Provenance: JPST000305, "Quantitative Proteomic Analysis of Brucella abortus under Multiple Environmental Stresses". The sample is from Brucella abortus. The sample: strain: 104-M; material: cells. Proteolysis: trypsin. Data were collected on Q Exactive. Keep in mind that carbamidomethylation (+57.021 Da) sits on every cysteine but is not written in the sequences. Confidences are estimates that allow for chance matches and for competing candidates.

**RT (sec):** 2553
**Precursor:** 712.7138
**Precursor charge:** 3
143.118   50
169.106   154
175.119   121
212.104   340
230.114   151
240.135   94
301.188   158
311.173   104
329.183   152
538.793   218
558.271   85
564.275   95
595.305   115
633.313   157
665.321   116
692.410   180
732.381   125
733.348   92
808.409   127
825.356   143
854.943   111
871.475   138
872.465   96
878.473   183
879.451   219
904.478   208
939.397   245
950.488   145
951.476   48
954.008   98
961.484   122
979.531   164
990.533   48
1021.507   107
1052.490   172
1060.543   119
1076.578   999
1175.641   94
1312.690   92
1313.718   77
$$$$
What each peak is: y(1) +R at 175.119 | y(5) at 692.410 | y(7) +AD at 878.473 | y(8) +T at 979.531 | y(9) +P at 1076.578 | y(9)++ at 538.793 | y(10) +V at 1175.641 | y(11) +H at 1312.690 | y(15)++ at 854.943 | y(16)++ +V at 904.478 | y(17)++ +V at 954.008 | b(3) +ASA at 230.114 | b(4) +V at 329.183 | b(10) at 961.484 | b(11) +V at 1060.543 | b(3)-H2O at 212.104 | b(4)-H2O at 311.173 | a(4) at 301.188
Peptide: ASAVVGTHTHVPTADYQILR [99%]
PTMs: none; Theoretical neutral mass: 2135.1124 Da; Precursor mass error: +3.4 ppm; Bond coverage: 10 of 19; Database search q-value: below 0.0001; From protein: TIGR00282 family metallophosphoesterase (BruAb1_1707, Q57BF8); Position in protein: 172-191; Organism: Brucella abortus; Precursor neutral mass: 2135.120 Da; Residues the ladder does not order: A1-A3, G6-T9, A14-D15, Y16-L19